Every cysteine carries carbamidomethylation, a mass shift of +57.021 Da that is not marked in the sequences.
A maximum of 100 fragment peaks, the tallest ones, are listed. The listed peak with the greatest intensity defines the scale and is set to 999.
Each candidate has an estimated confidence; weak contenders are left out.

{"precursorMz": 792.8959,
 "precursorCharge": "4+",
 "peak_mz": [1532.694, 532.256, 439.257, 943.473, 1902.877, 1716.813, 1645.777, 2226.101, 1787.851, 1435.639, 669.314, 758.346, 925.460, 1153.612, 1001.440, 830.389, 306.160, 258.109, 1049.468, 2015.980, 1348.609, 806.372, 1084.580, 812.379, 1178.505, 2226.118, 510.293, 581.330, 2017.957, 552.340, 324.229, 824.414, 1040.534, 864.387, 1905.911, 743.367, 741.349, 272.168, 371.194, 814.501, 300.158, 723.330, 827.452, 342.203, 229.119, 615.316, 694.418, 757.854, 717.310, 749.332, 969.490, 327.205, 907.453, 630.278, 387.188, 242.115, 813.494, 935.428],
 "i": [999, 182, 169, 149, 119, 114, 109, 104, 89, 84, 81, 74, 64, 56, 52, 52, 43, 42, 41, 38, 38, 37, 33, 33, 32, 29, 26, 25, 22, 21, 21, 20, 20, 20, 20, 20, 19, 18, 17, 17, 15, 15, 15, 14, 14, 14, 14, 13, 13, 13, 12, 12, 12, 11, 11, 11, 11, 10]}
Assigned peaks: y2+ (306.160) | y4+ (532.256) | y5+ (669.314) | y6+ (806.372) | y8+ (1049.468) | y9+ (1178.505) | y11+ (1348.609) | y12+ (1435.639) | y13+ (1532.694) | y14+ (1645.777) | y15+ (1716.813) | y16+ (1787.851) | y17+ (1902.877) | y18+ (2015.980) | y20+ (2226.101) | b4+ (387.188) | b7+ (630.278) | b8+ (717.310) | b9+ (830.389) | b10+ (943.473) | b11+ (1040.534) | b12+ (1153.612) | b9-H2O+ (812.379) | b10-H2O+ (925.460) | internal-LD (229.119) | internal-PSG (242.115) | internal-DAA (258.109) | internal-LDA (300.158) | internal-LLP (324.229) | internal-LLD (342.203) | internal-LDAA (371.194) | internal-PLLD (439.257) | internal-PLLDA (510.293) | internal-PLLDAA (581.330)
Candidates:
1. ALSDN[+0.9840]GASLLPLLDAALPSGIENEHHPEMR, 95%
Error: -0.4 ppm
Intensity explained: 85%
Backbone bonds with an ion: 20 of 29
From protein: Anthranilate synthase component 1 (HWQ14_15080, A0A7H8UGC5)
Species: Enterobacter cloacae
Residues the ladder does not order: A1-D4, N5-A7, G20-I21, N23-E24, P27-E28, M29-R30

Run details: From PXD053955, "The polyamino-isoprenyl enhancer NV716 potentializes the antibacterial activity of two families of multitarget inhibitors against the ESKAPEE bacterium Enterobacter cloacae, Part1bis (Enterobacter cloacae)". Organism: Enterobacter cloacae. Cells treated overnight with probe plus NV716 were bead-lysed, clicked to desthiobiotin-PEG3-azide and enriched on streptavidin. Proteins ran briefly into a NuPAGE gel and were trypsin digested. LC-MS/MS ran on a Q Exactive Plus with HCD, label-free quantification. Conditions of this sample: strain: ATCC 23355; material: cell lysate; extract: streptavidin enrichment of click-labelled proteins. Digestion was done with trypsin. The instrument in this experiment was Q Exactive Plus. Fragment m/z values are singly charged equivalents where a charge could be assigned, and as recorded otherwise.